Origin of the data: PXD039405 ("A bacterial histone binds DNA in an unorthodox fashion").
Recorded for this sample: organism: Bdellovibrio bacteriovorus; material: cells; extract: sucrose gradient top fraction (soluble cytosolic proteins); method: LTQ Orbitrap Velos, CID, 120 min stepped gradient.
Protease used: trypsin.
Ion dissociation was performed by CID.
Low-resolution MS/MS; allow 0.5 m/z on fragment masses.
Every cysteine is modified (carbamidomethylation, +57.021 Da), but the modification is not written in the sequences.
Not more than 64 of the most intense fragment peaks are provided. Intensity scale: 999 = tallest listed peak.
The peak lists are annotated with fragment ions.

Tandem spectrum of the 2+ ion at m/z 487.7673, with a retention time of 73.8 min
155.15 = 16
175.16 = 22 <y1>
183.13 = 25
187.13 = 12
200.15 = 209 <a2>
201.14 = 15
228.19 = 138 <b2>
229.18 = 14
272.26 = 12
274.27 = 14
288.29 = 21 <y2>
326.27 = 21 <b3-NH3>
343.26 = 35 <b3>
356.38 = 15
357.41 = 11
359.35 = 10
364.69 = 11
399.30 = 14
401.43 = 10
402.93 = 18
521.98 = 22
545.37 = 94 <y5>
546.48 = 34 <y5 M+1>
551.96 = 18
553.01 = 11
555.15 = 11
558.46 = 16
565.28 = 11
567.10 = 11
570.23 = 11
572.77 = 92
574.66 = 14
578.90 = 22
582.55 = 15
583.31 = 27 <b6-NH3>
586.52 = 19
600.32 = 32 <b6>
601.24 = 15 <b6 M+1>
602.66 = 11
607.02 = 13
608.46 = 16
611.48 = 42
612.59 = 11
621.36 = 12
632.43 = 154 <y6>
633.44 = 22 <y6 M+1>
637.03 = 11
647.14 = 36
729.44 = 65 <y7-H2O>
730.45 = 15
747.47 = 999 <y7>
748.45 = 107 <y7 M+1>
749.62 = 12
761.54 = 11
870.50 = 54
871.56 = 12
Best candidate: NIDSGLSIR (confidence 99%)
PTMs: none; Theoretical neutral mass: 973.5193 Da; Intensity explained: 73%; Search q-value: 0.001; Measured neutral mass: 973.520 Da